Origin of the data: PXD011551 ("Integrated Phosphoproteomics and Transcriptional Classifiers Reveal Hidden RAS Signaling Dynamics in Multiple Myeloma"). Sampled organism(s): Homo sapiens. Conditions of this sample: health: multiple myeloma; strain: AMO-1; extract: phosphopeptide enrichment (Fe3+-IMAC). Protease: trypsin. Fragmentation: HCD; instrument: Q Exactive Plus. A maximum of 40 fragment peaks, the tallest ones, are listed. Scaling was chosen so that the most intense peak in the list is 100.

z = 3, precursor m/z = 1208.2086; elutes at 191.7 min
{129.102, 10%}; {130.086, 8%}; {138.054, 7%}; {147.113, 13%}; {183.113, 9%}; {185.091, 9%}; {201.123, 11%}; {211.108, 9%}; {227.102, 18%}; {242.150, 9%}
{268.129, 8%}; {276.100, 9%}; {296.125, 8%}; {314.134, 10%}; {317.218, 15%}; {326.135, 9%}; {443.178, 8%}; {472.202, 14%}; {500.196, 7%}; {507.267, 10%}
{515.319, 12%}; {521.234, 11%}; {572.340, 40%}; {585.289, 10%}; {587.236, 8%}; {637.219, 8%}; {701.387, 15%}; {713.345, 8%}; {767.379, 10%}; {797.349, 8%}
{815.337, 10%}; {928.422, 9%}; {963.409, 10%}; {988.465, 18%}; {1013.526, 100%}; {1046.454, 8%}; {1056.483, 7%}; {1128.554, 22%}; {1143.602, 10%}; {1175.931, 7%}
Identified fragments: y1 at 147.113, y3 at 317.218, y5 at 515.319, y6 at 572.340, y7 at 701.387, y10 at 1013.526, y10^2 at 507.267, y11 at 1128.554, y20^2 at 1046.454, b8 at 815.337, b9 at 928.422, b10 at 1056.483, y1-H2O at 129.102, y1-NH3 at 130.086, b2-H2O at 211.108, b3-H2O at 326.135, a2 at 201.123, PS internal at 185.091, PE internal at 227.102, LQ internal at 242.150, QM(+15.99) internal at 276.100, PES-H2O internal at 296.125, PES internal at 314.134, PESE internal at 443.178, PSTGE internal at 472.202, PESEG internal at 500.196, PSTGEL internal at 585.289
Peptide candidates:
- EVDPSTGELQSLQM(+15.99)PESEGPSS(+79.97)LDPSQEGPTGLK (prob. 30%)
- EVDPSTGELQSLQM(+15.99)PESEGPS(+79.97)SLDPSQEGPTGLK (prob. 30%)
- EVDPSTGELQSLQM(+15.99)PES(+79.97)EGPSSLDPSQEGPTGLK (prob. 20%)
The doubt is over which residue is modified.
Source protein: Sequestosome-1 (SQSTM1, Q13501)